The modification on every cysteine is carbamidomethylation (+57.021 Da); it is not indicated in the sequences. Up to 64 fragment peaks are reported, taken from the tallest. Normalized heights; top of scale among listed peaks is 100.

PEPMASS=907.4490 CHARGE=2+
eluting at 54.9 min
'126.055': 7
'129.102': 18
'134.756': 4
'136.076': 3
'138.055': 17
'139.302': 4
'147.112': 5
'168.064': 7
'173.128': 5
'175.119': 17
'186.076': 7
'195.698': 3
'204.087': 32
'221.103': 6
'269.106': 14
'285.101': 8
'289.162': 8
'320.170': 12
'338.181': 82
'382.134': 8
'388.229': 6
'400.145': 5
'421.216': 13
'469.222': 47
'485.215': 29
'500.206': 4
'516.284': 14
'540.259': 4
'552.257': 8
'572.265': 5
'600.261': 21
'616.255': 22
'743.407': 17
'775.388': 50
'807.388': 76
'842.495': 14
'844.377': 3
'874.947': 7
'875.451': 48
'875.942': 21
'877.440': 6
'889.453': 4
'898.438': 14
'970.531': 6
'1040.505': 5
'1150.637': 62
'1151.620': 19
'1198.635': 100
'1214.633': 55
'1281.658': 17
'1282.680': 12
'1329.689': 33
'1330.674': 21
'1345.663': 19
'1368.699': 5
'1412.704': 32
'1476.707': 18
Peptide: TVHMM[+15.9949]PMQVQVQVNR (50%); alternatively TVHMMPM[+15.9949]QVQVQVNR (45%); alternatively TVHM[+15.9949]MPMQVQVQVNR (5%)
The peaks do not settle the modification site.
Protein match: Mucin-2 (MUC2, Q02817); Protein positions: 4662-4676; Taxon: Homo sapiens; Measured neutral mass: 1812.883 Da
Fragment matches for the first candidate:
a2: 173.128
y1: 175.119
HM internal: 269.106
y2: 289.162
b3-18: 320.170
b3: 338.181
y3: 388.229
b4: 469.222
y4: 516.284
b5-64: 552.257
b10^2: 600.261
b5: 616.255
y6: 743.407
y13-64^2: 775.388
y13^2: 807.388
y7: 842.495
precursor-64^2: 875.451
precursor-18^2: 898.438
y8: 970.531
y10: 1198.635
y11: 1345.663
y12-64: 1412.704
y12: 1476.707

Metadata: Cleavage enzyme: trypsin.